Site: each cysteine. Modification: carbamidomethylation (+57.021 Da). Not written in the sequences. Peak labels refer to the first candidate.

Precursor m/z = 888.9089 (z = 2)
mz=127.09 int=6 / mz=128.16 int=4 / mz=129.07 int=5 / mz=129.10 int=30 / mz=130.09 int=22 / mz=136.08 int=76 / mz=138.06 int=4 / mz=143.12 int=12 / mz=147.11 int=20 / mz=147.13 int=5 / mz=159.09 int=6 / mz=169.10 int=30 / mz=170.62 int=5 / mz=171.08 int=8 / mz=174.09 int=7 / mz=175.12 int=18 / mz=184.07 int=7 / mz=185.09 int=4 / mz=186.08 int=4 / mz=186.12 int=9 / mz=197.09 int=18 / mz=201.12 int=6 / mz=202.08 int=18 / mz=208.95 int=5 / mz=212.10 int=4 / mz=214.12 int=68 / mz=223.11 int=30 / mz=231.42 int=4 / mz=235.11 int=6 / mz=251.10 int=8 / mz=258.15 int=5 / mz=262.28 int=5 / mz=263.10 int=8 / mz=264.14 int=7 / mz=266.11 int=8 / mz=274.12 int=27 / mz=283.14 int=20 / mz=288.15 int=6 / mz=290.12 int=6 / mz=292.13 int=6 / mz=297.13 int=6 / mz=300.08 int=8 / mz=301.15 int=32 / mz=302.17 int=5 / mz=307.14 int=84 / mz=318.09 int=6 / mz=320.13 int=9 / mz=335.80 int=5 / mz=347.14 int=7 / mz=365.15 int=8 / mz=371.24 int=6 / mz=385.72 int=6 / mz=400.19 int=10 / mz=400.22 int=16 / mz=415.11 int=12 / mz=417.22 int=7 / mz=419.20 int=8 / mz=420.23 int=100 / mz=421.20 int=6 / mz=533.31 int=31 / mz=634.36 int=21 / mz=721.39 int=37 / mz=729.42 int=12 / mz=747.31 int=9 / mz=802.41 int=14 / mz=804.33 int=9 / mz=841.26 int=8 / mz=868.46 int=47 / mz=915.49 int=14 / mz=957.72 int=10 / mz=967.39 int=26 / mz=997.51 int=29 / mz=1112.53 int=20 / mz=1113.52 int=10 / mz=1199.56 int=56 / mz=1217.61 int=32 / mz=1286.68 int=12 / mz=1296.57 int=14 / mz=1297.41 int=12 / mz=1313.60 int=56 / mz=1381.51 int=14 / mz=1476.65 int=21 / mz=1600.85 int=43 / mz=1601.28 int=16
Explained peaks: 129.10 = y1-H2O+; 130.09 = y1-NH3+; 136.08 = immonium Y; 147.11 = y1+; 174.09 = int NS-CO; 184.07 = int NS-H2O; 186.12 = a2+; 197.09 = b2-NH3+; 202.08 = int NS; 214.12 = b2+; 223.11 = int SY-CO; 235.11 = int FS; 251.10 = int SY; 274.12 = int LC; 283.14 = b3-H2O+; 290.12 = y2-NH3+; 301.15 = b3+; 302.17 = int STI; 307.14 = y2+; 347.14 = int NSY-H2O; 365.15 = int NSY; 420.23 = y3+; 533.31 = y4+; 634.36 = y5+; 721.39 = y6+; 868.46 = y7+; 997.51 = y8+; 1112.53 = y9+; 1199.56 = y10+; 1296.57 = y11-NH3+; 1313.60 = y11+
Top candidate: VNSYNSDEFSTILCK 99%
Elemental formula: C76H117N19O28S | Calculated mass: 1775.8036 Da | Mass error: -0.2 ppm | Share of listed intensity explained: 63% | Bond coverage: 13 of 14 | Stretches of unproven order: V1-N2

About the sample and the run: Origin (species): Schistosoma mansoni. The digest was prepared with trypsin.